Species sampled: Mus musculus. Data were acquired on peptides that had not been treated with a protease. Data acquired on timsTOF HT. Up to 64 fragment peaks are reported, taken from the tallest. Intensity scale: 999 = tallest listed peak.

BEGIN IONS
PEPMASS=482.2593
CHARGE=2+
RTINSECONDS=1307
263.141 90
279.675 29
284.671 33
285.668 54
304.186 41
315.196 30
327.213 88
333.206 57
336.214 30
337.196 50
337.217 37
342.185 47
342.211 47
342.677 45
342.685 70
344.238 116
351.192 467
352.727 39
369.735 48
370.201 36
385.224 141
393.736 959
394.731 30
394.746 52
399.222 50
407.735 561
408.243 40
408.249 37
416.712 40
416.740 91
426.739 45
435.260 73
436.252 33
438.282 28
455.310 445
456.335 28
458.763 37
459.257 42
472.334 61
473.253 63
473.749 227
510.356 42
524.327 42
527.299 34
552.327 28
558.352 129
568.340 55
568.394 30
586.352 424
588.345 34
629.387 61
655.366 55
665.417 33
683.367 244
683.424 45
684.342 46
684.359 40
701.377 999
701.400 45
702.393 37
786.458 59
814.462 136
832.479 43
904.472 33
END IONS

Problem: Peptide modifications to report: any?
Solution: No reportable modification.

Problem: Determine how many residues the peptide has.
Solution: 8 residues long.

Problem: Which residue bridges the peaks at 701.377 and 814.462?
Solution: The residue mass of leucine or isoleucine (L/I) is 113.084, which matches the gap of 113.085.

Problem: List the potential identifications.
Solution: RGLKMDLM 0.95

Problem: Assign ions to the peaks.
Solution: 263.141 y2; 327.213 b3; 455.310 b4; 586.352 b5; 701.377 b6; 351.192 b6(2+); 814.462 b7; 407.735 b7(2+); 438.282 b4-NH3; 568.340 b5-H2O; 284.671 b5-H2O(2+); 683.367 b6-H2O; 342.185 b6-H2O(2+); 342.677 b6-NH3(2+); 399.222 b7-NH3(2+); 558.352 a5; 473.253 precursor-H2O(2+); 473.749 precursor-NH3(2+)

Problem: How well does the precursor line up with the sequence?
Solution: Calculation gives m/z 482.2593, hence an error of -0.1 ppm.

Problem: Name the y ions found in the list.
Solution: y2.